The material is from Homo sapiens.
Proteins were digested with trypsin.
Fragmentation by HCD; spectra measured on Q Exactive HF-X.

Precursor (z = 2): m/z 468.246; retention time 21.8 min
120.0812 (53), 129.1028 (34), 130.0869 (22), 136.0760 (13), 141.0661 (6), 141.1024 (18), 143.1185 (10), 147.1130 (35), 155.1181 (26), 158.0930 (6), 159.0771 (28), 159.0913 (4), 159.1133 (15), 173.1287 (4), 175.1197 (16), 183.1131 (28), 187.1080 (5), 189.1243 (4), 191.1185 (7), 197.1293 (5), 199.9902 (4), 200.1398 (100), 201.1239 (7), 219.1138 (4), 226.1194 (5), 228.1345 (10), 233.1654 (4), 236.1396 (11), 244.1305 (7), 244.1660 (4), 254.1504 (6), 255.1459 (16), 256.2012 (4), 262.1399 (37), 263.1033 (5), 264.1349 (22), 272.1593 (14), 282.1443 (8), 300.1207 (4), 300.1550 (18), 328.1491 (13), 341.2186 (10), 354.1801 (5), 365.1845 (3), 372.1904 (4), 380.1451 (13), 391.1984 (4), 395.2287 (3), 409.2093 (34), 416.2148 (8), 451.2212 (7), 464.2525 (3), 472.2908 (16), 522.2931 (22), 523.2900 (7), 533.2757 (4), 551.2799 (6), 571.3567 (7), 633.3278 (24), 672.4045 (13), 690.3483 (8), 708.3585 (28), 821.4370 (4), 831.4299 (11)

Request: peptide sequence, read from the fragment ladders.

Precursor m/z 468.246 at 2+ works out to 934.477 Da neutral mass.

Reading the y ions from the C-terminus, with water plus a proton (19.018) as the start:
y1 147.1130: +128.0952 = K
y2 262.1399: +115.0269 = D
y3 409.2093: +147.0694 = F
y4 522.2931: +113.0838 = L/I
y5 708.3585: +186.0654 = E(+57.02)
y6 821.4370: +113.0785 = L/I
Taking the last y ion from MH+ leaves 114.05 = N

The spectrum matches NIE[+57.0215]LFDK, whose calculated mass is 934.476 Da. Note that the steps do not separate L from I.

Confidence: 90%
Annotated peaks: 147.1130 [y1]; 262.1399 [y2]; 409.2093 [y3]; 522.2931 [y4]; 708.3585 [y5]; 821.4370 [y6]; 228.1345 [b2]; 129.1028 [y1-H2O]; 130.0869 [y1-NH3]; 244.1305 [y2-H2O]; 391.1984 [y3-H2O]; 690.3483 [y5-H2O]; 200.1398 [a2]; 263.1033 [internal FD]; 272.1593 [internal IE[+57.0215]-CO]; 282.1443 [internal IE[+57.0215]-H2O]; 300.1550 [internal IE[+57.0215]]; 120.0812 [imm F]